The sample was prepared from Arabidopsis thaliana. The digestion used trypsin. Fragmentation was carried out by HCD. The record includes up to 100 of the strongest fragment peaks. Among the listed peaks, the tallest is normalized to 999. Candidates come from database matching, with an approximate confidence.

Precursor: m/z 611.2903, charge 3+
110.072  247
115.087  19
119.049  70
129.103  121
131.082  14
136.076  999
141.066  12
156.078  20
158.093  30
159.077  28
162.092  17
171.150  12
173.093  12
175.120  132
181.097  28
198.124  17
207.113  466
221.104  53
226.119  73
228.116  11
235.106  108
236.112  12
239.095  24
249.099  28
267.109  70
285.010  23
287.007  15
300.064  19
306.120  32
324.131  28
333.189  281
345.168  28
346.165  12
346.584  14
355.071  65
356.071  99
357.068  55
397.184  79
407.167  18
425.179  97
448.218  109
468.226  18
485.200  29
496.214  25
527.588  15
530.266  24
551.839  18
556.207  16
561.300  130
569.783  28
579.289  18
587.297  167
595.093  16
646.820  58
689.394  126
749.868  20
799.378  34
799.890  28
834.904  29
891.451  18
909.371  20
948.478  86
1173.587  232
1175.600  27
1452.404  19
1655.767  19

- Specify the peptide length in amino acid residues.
  It has 17 residues.

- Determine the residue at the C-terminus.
  R, that is, arginine.

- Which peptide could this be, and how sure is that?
  YATGEHPQGSDKLDSAR
Confidence in the match: 99%
Not ruled out: nothing close

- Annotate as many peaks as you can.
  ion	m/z
y1	175.120
y3	333.189
y4	448.218
y5	561.300
y6	689.394
y8	891.451
y9	948.478
y11	1173.587
y11 2+	587.297
y15 2+	799.378
y16 2+	834.904
b2	235.106
y1-NH3	158.093
y10-NH3 2+	530.266
y12-H2O 2+	646.820
a2	207.113
int. TG-CO	131.082
int. TG-H2O	141.066
int. TG	159.077
int. AT	173.093
int. PQ-CO	198.124
int. PQ	226.119
int. EH-H2O	249.099
int. EH	267.109
int. GEH-H2O	306.120
int. GEH	324.131
int. TGEH	425.179
int. PQGSD	485.200
imm H	110.072
imm Y	136.076

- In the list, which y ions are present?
  y1, y3, y4, y5, y6, y8, y9, y11, y15 and y16.

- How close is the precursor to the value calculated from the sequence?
  m/z (calc) = 611.2905; error = -0.3 ppm.